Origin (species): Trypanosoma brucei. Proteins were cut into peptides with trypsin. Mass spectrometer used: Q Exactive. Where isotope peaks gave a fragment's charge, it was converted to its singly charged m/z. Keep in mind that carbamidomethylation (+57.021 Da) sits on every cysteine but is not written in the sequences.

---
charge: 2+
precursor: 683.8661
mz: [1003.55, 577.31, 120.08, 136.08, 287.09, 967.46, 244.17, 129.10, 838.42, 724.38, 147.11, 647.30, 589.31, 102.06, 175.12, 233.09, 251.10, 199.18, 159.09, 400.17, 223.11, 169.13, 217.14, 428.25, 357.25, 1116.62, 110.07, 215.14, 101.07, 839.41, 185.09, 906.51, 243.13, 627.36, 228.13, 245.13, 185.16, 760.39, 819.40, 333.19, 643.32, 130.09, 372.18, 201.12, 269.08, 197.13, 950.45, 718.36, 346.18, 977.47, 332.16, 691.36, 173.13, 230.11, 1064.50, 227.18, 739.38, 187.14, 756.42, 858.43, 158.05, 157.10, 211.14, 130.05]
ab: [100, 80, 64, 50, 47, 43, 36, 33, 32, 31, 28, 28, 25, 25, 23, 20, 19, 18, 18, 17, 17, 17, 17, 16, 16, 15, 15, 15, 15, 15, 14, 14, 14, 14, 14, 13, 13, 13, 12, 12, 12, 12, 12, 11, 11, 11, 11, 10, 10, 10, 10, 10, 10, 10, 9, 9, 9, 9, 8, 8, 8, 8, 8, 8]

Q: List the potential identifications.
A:
1. YSLPSFISDIPK: 99%

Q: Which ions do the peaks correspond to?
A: 120.08 immonium F, 129.10 y1-H2O+, 130.09 y1-NH3+, 136.08 immonium Y, 147.11 y1+, 223.11 a2+, 233.09 b2-H2O+, 244.17 y2+, 251.10 b2+, 332.16 int PSF, 346.18 b3-H2O+, 357.25 y3+, 647.30 int PSFISD, 906.51 y8+, 1003.55 y9+, 1116.62 y10+

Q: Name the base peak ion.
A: The peak at m/z 1003.55 is assigned to y9+, which represents the last 9 residues (PSFISDIPK), charge 1+.